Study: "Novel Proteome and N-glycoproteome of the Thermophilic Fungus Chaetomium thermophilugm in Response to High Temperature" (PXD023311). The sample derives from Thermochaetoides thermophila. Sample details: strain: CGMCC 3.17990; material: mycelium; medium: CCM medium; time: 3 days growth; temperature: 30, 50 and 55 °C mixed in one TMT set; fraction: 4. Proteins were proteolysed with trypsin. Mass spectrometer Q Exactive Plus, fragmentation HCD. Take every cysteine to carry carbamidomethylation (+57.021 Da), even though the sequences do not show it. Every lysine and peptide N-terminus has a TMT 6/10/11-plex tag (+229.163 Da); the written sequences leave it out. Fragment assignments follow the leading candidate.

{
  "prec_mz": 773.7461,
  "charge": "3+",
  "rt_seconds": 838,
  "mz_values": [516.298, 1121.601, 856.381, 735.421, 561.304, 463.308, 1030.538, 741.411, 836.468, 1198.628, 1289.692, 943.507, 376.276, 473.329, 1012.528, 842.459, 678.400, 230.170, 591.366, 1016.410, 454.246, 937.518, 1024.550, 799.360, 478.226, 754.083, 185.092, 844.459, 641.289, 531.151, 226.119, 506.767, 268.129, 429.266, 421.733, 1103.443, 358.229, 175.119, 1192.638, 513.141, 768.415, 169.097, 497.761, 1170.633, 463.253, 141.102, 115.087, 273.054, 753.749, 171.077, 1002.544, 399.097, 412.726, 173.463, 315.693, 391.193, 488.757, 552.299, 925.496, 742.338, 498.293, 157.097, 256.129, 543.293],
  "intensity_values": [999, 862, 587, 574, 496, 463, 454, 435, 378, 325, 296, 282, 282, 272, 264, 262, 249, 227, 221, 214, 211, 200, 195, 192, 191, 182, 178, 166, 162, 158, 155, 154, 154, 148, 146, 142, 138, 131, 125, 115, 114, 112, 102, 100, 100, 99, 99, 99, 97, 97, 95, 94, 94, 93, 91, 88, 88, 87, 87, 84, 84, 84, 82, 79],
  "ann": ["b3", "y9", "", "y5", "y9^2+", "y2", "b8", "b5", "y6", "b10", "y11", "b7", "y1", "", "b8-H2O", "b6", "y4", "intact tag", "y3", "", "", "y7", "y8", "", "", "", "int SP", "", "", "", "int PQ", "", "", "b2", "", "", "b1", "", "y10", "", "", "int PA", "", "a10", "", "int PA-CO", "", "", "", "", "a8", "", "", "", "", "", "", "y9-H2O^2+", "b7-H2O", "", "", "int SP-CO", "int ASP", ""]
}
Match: QASPQTTSPAPSTTGSQSK 99%
Calculated monoisotopic mass: 2318.2120 Da
Explained intensity: 66%
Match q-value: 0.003
Organism: Chaetomium thermophilum
Precursor neutral mass: 2318.216 Da
Peptide ends: one end was not made by the enzyme
Order not shown by the fragments: P4-Q5